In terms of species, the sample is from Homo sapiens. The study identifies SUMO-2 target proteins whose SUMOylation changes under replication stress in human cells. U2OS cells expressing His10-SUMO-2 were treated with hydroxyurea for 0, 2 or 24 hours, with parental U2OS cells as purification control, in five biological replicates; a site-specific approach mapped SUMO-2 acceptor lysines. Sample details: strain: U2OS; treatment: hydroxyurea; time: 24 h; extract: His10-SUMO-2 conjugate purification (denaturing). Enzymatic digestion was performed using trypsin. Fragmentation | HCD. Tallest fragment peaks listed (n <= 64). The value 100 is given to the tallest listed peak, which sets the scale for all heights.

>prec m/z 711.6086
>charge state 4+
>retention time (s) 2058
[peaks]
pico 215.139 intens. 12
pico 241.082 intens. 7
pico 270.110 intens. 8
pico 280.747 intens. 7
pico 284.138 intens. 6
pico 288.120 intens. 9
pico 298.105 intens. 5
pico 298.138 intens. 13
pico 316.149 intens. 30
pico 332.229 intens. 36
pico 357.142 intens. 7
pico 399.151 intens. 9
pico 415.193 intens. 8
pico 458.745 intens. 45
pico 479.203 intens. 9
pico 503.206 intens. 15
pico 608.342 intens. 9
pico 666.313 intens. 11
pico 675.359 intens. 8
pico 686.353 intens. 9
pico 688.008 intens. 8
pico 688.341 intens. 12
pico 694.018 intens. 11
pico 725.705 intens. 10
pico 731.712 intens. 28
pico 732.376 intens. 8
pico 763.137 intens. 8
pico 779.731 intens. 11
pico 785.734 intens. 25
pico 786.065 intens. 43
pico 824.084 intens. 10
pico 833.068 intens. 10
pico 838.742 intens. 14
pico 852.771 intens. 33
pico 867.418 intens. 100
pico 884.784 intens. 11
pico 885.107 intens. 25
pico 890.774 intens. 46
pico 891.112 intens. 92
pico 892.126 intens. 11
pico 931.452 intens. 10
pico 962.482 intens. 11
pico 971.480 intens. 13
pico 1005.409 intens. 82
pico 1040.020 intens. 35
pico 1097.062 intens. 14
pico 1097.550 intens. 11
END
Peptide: TADSLYLHTMERPHLHQHVEDGKK via the M+1 peak
Probability correct: 90%
Modified residues: none; Elemental formula: C123H192N38O38S; Theoretical neutral mass: 2841.3980 Da; Cleavages seen: 7 of 23; Protein's organism: Homo sapiens; Neutral mass: 2842.405 Da (M+1 peak)
Fragment assignments: b3-H2O = 270.11 | b3 = 288.12 | internal DSL-H2O = 298.14 | internal DSL = 316.15 | y3 = 332.23 | b4-H2O = 357.14 | y6 = 675.36 | y19 3+ = 785.73 | y19 3+ isotope = 786.07 | y22 3+ = 890.77 | y22 3+ isotope = 891.11 | y16-H2O 2+ = 962.48 | y16 2+ = 971.48 | y17 2+ = 1040.02